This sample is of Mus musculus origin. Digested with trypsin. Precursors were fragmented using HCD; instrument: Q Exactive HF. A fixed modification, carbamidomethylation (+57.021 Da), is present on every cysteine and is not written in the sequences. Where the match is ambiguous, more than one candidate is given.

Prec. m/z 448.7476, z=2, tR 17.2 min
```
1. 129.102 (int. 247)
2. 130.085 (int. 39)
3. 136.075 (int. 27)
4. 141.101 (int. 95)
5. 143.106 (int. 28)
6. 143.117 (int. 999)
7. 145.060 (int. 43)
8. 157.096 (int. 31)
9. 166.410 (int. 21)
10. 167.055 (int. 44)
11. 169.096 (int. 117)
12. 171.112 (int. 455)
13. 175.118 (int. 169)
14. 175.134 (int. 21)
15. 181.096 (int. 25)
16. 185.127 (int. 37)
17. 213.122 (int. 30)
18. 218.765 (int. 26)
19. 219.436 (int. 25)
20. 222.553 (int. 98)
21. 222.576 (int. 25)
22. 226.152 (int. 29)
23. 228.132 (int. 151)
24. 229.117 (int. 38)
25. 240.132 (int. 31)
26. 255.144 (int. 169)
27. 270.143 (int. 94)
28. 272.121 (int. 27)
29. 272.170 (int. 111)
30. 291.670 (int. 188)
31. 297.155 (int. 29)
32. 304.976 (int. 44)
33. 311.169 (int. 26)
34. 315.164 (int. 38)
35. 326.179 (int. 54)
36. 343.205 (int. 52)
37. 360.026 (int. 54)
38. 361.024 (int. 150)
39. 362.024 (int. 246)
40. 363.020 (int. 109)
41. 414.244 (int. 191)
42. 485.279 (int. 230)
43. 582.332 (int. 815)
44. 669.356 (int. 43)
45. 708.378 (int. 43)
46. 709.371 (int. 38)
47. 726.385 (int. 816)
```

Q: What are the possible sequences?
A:
#1 AVGSPAAAPR: 99%

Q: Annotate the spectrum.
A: 175.118: y(1) +R, 272.170: y(2) +P, 343.205: y(3) +A, 414.244: y(4) +A, 485.279: y(5) +A, 582.332: y(6) +P, 291.670: y(6)(2+), 726.385: y(8) +GS, 171.112: b(2) +AV, 228.132: b(3) +G, 315.164: b(4) +S, 255.144: y(2)-NH3, 326.179: y(3)-NH3, 708.378: y(8)-H2O, 297.155: b(4)-H2O, 143.117: a(2), 129.102: internal-VG-CO, 141.101: internal-PA-CO, 145.060: internal-GS, 157.096: internal-VG, 169.096: internal-PA, 240.132: internal-PAA, 311.169: internal-PAAA

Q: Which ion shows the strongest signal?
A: m/z 143.117 represents a(2), namely the first 2 residues (AV), charge 1+, minus CO.

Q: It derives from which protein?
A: Coiled-coil-helix-coiled-coil-helix domain-containing protein 2 (Chchd2, Q9D1L0), residues 42 to 51; number of other genes with the same peptide: 1.